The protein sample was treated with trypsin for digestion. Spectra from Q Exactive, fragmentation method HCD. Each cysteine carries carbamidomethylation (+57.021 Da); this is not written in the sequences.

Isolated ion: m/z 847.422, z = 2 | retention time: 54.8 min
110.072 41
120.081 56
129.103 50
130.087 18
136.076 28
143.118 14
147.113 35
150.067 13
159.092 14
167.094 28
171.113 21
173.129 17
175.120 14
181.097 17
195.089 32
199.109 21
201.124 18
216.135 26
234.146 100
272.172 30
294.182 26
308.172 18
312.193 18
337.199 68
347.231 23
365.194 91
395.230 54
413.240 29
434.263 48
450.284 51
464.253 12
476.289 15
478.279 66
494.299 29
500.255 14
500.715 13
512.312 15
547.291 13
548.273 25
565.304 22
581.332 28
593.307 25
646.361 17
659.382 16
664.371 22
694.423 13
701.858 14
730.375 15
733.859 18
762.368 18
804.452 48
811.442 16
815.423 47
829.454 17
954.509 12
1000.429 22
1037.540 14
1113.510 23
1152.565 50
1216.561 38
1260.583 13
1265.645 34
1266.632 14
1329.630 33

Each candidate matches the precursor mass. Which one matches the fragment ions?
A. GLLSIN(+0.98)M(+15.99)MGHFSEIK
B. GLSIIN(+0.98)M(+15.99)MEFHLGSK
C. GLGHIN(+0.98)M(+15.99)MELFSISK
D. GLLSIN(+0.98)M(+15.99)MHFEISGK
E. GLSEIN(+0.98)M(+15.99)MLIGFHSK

The answer is C.

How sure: high, 95%
Peak annotations:
  110.072 H immonium
  120.081 F immonium
  129.103 y(1)-H2O
  130.087 y(1)-NH3
  143.118 a(2)
  147.113 y(1)
  167.094 internal GH-CO
  171.113 b(2)
  173.129 internal SI-CO
  195.089 internal GH
  201.124 internal SI
  216.135 y(2)-H2O
  234.146 y(2)
  308.172 internal LGH
  337.199 a(4)
  347.231 y(3)
  365.194 b(4)
  434.263 y(4)
  450.284 a(5)
  478.279 b(5)
  500.715 b(9)^2
  581.332 y(5)
  593.307 b(6)
  694.423 y(6)
  701.858 y(12)-CH4SO^2
  733.859 y(12)^2
  762.368 y(13)^2
  815.423 prec-CH4SO^2
  954.509 y(8)
  1000.429 b(9)
  1037.540 y(9)-CH4SO
  1113.510 b(10)
  1152.565 y(10)-CH4SO
  1216.561 y(10)
  1260.583 b(11)
  1265.645 y(11)-CH4SO